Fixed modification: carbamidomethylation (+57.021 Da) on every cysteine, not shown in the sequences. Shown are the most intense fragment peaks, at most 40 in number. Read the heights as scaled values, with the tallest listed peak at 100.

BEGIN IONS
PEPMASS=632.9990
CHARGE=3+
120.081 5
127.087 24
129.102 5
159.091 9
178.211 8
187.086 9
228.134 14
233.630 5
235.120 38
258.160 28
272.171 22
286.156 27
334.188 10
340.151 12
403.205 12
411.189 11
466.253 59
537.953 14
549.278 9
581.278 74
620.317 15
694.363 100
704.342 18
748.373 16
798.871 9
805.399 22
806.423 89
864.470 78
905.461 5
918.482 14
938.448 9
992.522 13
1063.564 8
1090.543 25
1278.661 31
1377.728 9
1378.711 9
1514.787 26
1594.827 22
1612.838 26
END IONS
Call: VWPHVSQAQGLLDGHPR
Reliability: 99%
Formula: C85H129N27O23 | Calculated monoisotopic mass: 1895.9755 Da | Precursor error: -0.2 ppm | Explained intensity: 76% | Backbone bonds with an ion: 12 of 16 | Protein match: Oxysterol-binding protein 1 isoform X1 (LOC113496964, A0A7E5VVM3) | Location: 366-382 | Residues whose order the peaks leave open: V1-W2, S6-Q7, G14-H15, P16-R17
Fragment matches: y2 at 272.171, y4 at 466.253, y4++ at 233.630, y5 at 581.278, y6 at 694.363, y8 at 864.470, y9 at 992.522, y10 at 1063.564, y12 at 1278.661, y13 at 1377.728, y14 at 1514.787, y15++ at 806.423, y15+++ at 537.953, b2 at 286.156, b8 at 905.461, b10 at 1090.543, y15-NH3 at 1594.827, a2 at 258.160, internal-PH at 235.120, internal-PHV at 334.188, internal-PHVSQ at 549.278, internal-PHVSQA at 620.317, Imm-W at 159.091

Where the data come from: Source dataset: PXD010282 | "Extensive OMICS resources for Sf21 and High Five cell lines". Species in the dataset: Spodoptera frugiperda and Trichoplusia ni. Protein digestion was performed with trypsin. The peak lists were processed by MaxQuant, which moves fragments of known charge to their 1+ m/z.